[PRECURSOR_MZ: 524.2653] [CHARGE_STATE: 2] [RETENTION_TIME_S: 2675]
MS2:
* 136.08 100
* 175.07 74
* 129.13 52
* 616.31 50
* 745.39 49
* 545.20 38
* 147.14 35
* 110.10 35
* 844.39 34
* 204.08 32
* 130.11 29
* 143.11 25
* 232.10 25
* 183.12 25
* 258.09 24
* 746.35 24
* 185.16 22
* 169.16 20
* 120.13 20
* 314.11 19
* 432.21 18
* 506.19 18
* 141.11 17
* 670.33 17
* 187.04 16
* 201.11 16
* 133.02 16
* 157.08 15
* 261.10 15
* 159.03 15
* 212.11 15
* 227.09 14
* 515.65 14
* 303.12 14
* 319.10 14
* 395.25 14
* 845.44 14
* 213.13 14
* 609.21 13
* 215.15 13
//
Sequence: (+43.01)-C(+57.02)VEALKER (confidence 90%)
Theoretical neutral mass: 1046.5179 Da | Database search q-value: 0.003 | Source protein: Phenylalanine--tRNA ligase beta subunit (pheT, Q8XE32) | Position in protein: 781-788 | Taxon: Escherichia coli | Measured neutral mass: 1046.516 Da | Stretches of unproven order: L5-E7
Labelled peaks:
157.08: y1-H2O
175.07: y1
204.08: b1
303.12: b2
432.21: y3 or b3
545.20: y4
616.31: y5
745.39: y6
746.35: y6+i
844.39: y7
845.44: y7+i

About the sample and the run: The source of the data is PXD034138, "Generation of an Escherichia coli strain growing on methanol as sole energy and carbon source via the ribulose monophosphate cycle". The specimen is from Escherichia coli. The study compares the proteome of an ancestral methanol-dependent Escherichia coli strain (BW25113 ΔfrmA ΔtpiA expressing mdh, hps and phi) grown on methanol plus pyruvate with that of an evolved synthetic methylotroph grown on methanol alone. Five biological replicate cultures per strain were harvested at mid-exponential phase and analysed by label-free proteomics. Sample details: material: cells. Cleaved with trypsin. The data come from Orbitrap Fusion Lumos. The fragment scans are low resolution (about ±0.5 m/z).